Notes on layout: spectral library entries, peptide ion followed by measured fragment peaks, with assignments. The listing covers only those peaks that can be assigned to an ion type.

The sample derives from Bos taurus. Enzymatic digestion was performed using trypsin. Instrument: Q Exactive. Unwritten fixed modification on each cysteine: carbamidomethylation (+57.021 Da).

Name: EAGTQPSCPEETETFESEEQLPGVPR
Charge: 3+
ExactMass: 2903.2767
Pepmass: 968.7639
mz: [217.081,221.128,227.102,240.097,241.081,249.123,255.144,258.107,259.091,272.171,313.150,327.111,341.144,345.121,356.144,358.171,359.154,428.260,457.191,469.202,487.213,508.285,525.313,571.216,586.233,638.396,687.277,700.258,749.426,766.454,813.315,831.327,895.496,1024.539,1057.419,1111.570,1186.468,1222.598,1240.611,1387.681,1488.731,1499.585]
h: [41,39,23,35,38,41,104,44,22,471,24,49,80,39,64,24,26,68,26,106,95,24,999,44,27,146,27,77,26,133,51,82,159,72,23,196,35,36,111,74,47,27]
assignment: ["int(ES)","int(TF-CO)","int(PE)","b3-H2O","int(EE-H2O)","int(TF)","y2-NH3","b3","int(EE)","y2","int(QPS)","int(PSC-H2O)","b4-H2O","int(PSC)","int(PEE)","int(AGTQ)","b4","y4","int(PEET)","b5-H2O","b5","y5-NH3","y5","int(PSCPE)","int(PEETE)","y6","int(PEETET)","int(PSCPEE)","y7-NH3","y7","b8-H2O","b8","y8","y9","b10","y10","b11","y11-H2O","y11","y12","y13","b14-H2O"]
Match confidence: 99%

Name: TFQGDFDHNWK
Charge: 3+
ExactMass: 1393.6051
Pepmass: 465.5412
mz: [101.071,110.071,120.081,129.102,130.086,147.112,159.091,221.128,249.123,252.108,253.092,333.192,367.136,423.697,447.234,509.722,514.202,564.744,565.238,584.290,699.320,1018.432]
h: [305,200,999,322,189,223,257,939,67,81,55,52,53,76,89,66,48,53,142,153,106,56]
assignment: ["immonium Q","immonium H","immonium F","y1-H2O","y1-NH3","y1","immonium W","a2","b2","int(HN)","int(DH)","y2","int(DHN)","y6^2","y3","y8^2","int(FDHN)","y9-H2O^2","y9-NH3^2","y4","y5","y8"]
Match confidence: 99%